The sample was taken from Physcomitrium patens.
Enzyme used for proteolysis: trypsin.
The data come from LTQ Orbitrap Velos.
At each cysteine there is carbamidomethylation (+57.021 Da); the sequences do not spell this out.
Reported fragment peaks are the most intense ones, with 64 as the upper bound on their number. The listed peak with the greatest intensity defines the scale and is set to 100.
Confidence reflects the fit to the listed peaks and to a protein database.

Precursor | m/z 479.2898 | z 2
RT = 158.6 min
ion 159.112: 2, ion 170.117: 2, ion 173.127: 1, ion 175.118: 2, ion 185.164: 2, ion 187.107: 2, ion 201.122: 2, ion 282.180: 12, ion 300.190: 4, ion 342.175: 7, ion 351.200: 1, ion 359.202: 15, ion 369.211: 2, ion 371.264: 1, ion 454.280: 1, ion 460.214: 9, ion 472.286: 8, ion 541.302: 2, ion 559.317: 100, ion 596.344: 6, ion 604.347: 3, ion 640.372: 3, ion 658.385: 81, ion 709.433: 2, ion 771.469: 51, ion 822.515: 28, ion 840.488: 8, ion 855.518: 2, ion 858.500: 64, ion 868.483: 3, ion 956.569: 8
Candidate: VSLVSIPSR, 0.99
Formula: C42H76N12O13; Matched intensity: 84%; Observed mass: 956.565 Da
Ions assigned:
159.112,a2
173.127,internal-SL-CO
175.118,y1
187.107,b2
201.122,internal-SL
282.180,b3-H2O
300.190,b3
342.175,y3-NH3
359.202,y3
454.280,y4-H2O
472.286,y4
541.302,y5-H2O
559.317,y5
640.372,y6-H2O
658.385,y6
771.469,y7
840.488,y8-H2O
858.500,y8